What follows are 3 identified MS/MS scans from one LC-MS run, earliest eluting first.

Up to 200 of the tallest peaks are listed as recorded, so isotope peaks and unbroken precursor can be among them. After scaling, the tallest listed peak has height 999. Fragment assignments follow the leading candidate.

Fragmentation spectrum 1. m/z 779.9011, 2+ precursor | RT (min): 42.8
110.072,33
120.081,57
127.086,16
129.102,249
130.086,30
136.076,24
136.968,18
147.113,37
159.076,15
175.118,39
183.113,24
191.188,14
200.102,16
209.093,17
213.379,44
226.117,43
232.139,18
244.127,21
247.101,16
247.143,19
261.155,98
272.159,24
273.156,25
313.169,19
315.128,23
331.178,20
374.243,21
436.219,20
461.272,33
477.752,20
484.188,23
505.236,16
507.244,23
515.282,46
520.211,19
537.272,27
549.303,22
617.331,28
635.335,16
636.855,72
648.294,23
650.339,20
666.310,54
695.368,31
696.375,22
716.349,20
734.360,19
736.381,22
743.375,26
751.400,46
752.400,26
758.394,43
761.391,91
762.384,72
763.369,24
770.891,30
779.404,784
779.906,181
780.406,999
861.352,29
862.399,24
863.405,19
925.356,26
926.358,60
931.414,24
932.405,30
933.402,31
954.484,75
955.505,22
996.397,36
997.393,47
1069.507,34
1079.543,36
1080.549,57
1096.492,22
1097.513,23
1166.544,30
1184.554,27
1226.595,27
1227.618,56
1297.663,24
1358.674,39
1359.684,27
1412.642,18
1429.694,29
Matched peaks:
y1+	147.11
y2+	261.16
y3+	374.24
y4+	461.27
y6+	695.37
y10+	1079.54
y11+	1226.60
b3+	331.18
y1-H2O+	129.10
y1-NH3+	130.09
y2-NH3+	244.13
b2-NH3+	183.11
b3-H2O+	313.17
imm F	120.08
y6+ isotope	696.38
y10+ isotope	1080.55
Top hit: KAMFGNNVSFSINK as its M+2 isotope
Match confidence: 0.99
Could also be: none found
Chemical formula: C69H109N19O20S
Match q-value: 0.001

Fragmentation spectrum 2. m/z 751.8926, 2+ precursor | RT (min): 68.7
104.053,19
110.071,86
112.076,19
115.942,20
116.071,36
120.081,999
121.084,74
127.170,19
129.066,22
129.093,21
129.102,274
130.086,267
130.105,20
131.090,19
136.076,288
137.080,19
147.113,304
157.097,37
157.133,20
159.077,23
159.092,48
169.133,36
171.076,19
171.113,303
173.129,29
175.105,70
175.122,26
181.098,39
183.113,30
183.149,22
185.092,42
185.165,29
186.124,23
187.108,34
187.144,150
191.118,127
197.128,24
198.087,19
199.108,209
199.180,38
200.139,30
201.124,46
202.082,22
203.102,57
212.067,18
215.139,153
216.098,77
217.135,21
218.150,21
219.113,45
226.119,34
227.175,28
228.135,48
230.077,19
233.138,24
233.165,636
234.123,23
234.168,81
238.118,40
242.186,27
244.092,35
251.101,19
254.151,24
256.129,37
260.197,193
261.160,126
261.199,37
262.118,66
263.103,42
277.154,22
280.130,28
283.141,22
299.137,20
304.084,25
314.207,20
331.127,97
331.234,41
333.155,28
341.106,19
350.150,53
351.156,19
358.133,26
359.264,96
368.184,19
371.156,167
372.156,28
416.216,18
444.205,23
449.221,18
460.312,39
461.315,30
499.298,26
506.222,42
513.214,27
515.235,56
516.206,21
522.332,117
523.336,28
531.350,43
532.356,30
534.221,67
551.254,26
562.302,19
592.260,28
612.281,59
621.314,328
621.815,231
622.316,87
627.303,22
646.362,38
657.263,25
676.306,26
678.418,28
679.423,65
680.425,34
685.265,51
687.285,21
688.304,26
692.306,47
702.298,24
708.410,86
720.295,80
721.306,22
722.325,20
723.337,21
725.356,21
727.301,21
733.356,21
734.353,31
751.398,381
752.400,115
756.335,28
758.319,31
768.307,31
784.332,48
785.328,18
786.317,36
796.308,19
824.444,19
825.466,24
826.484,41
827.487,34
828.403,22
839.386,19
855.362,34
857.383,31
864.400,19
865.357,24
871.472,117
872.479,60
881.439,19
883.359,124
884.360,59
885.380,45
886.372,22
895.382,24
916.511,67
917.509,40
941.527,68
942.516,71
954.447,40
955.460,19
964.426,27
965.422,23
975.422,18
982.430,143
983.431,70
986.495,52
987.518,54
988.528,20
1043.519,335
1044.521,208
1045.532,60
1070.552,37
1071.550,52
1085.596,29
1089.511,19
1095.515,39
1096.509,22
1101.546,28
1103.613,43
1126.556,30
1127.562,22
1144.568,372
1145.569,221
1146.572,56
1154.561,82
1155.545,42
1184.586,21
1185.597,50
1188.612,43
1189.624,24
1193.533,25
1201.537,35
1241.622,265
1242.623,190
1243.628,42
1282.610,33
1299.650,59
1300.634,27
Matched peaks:
y1+	147.11
y2+	260.20
y3+	359.26
y4+	522.33
y5+	708.41
y6+	871.47
y7+	986.50
y8+	1043.52
y9+	1144.57
y10+	1241.62
y10++	621.31
b2+	261.16
y1-H2O+	129.10
y1-NH3+	130.09
y2-H2O+	242.19
y9-H2O+	1126.56
a2+	233.17
int(TG)	159.08
int(PT-CO)	171.11
int(PT-H2O)	181.10
int(PT)	199.11
int(PTG-H2O)	238.12
int(PTG)	256.13
int(YW)	350.15
int(PTGD)	371.16
int(WYV)	449.22
int(YWY)	513.21
int(PTGDY)	534.22
int(WYVI)	562.30
int(YWYV)	612.28
int(PTGDYW)	720.30
imm F	120.08
imm Y	136.08
imm W	159.09
imm F isotope	121.08
y1-H2O+ isotope	130.11
y1-NH3+ isotope	131.09
imm Y isotope	137.08
a2+ isotope	234.17
y2+ isotope	261.20
int(YW) isotope	351.16
int(PTGD) isotope	372.16
y4+ isotope	523.34
y10++ isotope	621.82
y10++ 2nd isotope	622.32
y6+ isotope	872.48
y8+ isotope	1044.52
y8+ 2nd isotope	1045.53
y9-H2O+ isotope	1127.56
y9+ isotope	1145.57
y9+ 2nd isotope	1146.57
y10+ isotope	1242.62
y10+ 2nd isotope	1243.63
Top hit: FLPTGDYWYVIK as its M+1 isotope
Match confidence: 0.99
Could also be: none found
Chemical formula: C76H104N14O18
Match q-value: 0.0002

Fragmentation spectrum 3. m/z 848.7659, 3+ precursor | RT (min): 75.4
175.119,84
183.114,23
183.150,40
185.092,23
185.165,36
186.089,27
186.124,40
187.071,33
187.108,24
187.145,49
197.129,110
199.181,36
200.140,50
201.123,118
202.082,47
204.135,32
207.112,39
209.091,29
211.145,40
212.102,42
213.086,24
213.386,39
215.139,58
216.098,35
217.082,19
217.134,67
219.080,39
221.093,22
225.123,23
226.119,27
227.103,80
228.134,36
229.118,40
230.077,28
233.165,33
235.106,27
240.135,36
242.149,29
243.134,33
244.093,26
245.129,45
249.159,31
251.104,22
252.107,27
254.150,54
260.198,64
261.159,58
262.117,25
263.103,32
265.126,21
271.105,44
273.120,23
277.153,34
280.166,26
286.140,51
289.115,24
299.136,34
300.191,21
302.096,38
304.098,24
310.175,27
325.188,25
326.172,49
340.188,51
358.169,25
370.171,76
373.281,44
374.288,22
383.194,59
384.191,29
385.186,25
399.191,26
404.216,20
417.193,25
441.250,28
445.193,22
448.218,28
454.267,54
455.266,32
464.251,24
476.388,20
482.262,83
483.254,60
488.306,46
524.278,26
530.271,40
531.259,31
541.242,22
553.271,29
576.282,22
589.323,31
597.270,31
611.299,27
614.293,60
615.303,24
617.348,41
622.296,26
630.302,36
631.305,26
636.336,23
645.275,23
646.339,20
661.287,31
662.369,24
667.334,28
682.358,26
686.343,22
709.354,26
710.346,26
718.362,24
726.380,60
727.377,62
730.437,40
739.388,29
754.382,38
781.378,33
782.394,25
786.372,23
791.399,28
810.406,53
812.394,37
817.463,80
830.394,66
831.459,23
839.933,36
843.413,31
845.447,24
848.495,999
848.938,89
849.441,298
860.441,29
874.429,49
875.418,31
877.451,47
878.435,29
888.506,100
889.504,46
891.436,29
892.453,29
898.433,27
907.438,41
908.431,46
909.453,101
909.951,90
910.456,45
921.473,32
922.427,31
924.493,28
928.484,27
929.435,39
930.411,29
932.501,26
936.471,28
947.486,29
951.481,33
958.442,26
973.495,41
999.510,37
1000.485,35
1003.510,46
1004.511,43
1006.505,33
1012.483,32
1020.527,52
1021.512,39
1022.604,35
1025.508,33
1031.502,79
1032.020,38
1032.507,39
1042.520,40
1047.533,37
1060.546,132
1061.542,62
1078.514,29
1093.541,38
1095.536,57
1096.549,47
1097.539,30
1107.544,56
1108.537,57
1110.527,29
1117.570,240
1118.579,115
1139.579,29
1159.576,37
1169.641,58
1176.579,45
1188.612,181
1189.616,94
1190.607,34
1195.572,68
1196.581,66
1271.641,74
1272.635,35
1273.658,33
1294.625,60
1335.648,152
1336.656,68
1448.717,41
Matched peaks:
y2+	260.20
y3+	373.28
y3++	187.15
y4+	488.31
y5+	617.35
y6+	730.44
y7+	817.46
y8+	888.51
y10+	1060.55
y11+	1117.57
y12+	1188.61
y13+	1335.65
y14+	1448.72
y18++	909.45
y20++	1031.50
b3+	286.14
b4+	383.19
b5+	482.26
b7+	726.38
b11+	1095.54
y13-CH4SO+	1271.64
y18-CH4SO++	877.45
y20-CH4SO++	999.51
b5-H2O+	464.25
b9-H2O+	892.45
b10-H2O+	1006.51
b11-NH3+	1078.51
a5+	454.27
int(AGG)	186.09
int(GGD)	230.08
int(GDA)	244.09
int(SNA)	273.12
int(PSN)	299.14
int(VEP)	326.17
int(PSNA)	370.17
int(PVPF)	441.25
int(SLED)	445.19
int(PSNAI)	483.25
int(PFPSNA)	614.29
y3+ isotope	374.29
a5+ isotope	455.27
b7+ isotope	727.38
y8+ isotope	889.50
y18++ isotope	909.95
y18++ 2nd isotope	910.46
y10+ isotope	1061.54
b11+ isotope	1096.55
y11+ isotope	1118.58
y12+ isotope	1189.62
y13-CH4SO+ isotope	1272.64
y13+ isotope	1336.66
Top hit: GVEPVPFPSNAIM(ox)AGGDASLEDLIK as its M+1 isotope
Match confidence: 0.99
Could also be: none found
Chemical formula: C112H179N27O38S
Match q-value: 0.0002

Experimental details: This one is from Maribacter sp. MAR_2009_72. Experimental condition: strain: MAR_2009_72 (DSM 29384); material: cells; medium: HaHa_100V with 0.3 g/L casamino acids; treatment: galactose; dose: 2 g/L; time: harvest at OD600 0.25. Enzyme: trypsin. The fragmentation method was HCD, and the measurements were made on Q Exactive HF.